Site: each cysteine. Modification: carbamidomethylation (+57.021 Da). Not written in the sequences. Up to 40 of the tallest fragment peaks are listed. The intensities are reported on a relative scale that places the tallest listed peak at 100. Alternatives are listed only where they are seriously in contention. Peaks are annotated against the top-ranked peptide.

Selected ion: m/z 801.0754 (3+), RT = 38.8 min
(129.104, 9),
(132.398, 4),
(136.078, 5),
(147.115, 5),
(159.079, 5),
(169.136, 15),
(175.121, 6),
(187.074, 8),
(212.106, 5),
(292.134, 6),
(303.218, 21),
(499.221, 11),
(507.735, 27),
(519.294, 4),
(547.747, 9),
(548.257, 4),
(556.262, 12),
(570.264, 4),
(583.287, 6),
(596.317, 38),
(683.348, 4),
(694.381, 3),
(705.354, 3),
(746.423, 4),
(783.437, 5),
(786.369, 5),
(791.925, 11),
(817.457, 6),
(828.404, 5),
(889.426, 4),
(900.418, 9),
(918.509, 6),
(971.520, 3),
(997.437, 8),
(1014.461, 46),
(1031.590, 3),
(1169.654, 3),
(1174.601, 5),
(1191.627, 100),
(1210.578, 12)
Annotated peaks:
ion	m/z
y1 +R	175.121
y2 +K	303.218
y4 +TD	519.294
y6 +QV	746.423
y7 +A	817.457
y10 +PNY	1191.627
y10++	596.317
y12++ +PV	694.381
b2 +GE	187.074
b8	786.369
b9 +N	900.418
b10 +N	1014.461
b10++	507.735
b11++ +P	556.262
b12 +V	1210.578
b16++	828.404
y10-NH3	1174.601
b10-NH3	997.437
b10-NH3++	499.221
b11-NH3++	547.747
a2	159.079
internal NP	212.106
Imm-Y	136.078
Likeliest peptide: GEDGKADLNNPVPNYAQVTDKR (prob. 99%)
Modified residues: none; Elemental formula: C101H161N31O37; Monoisotopic mass: 2400.1670 Da; Precursor error: +15.6 ppm; Bonds covered: 11 of 21; Residues the ladder does not order: G1-E2, D3-L8, P13-Y15, Q17-V18, T19-D20

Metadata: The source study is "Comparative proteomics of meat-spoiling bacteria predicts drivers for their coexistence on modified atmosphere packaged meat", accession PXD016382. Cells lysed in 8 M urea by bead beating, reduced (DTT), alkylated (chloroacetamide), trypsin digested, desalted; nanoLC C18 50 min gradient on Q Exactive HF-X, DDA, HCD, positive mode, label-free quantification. Recorded for this sample: material: bacterial cells; medium: meat simulation medium; time: exponential growth phase. Digest: trypsin. Spectra were recorded on Q Exactive HF-X using HCD fragmentation.